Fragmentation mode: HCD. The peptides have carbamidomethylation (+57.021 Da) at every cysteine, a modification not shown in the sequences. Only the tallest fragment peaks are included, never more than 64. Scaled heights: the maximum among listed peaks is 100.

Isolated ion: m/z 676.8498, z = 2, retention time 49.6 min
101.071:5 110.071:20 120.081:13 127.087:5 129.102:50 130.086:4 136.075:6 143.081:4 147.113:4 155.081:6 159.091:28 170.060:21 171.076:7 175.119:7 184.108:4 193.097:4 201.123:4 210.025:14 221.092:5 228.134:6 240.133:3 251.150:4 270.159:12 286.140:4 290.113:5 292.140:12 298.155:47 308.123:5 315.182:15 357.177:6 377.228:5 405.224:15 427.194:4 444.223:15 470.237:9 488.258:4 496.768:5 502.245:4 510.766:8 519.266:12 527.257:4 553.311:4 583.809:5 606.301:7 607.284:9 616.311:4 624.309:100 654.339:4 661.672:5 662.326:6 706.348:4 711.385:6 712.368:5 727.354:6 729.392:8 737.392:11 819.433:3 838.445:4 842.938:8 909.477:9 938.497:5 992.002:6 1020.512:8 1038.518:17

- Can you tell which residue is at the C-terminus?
  Residue: serine (S).

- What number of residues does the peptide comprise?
  Number of residues: 12.

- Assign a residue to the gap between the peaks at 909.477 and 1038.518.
  The observed gap, 129.041, agrees with the residue mass of glutamate (E), 129.043.

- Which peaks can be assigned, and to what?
  y(4)+ at 470.237, y(5)+ at 527.257, y(6)+ at 624.309, y(7)+ at 737.392, y(8)+ at 838.445, y(9)+ at 909.477, y(10)+ at 1038.518, y(11)++ at 583.809, b(2)+ at 315.182, b(3)+ at 444.223, b(5)+ at 616.311, b(6)+ at 729.392, b(9)++ at 510.766, y(6)-H2O+ at 606.301, y(6)-NH3+ at 607.284, b(2)-NH3+ at 298.155, b(3)-NH3+ at 427.194, b(6)-H2O+ at 711.385, b(6)-NH3+ at 712.368, internal-PG-CO at 127.087, internal-PG at 155.081, internal-LN at 228.134, internal-HL at 251.150, internal-PGH at 292.140, internal-IPGH at 405.224, internal-PGHLN at 519.266, imm(H) at 110.071, imm(W) at 159.091

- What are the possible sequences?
  WKEATIPGHLNS
Estimated probability: 99%

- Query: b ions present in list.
  b2, b3, b5, b6 and b9.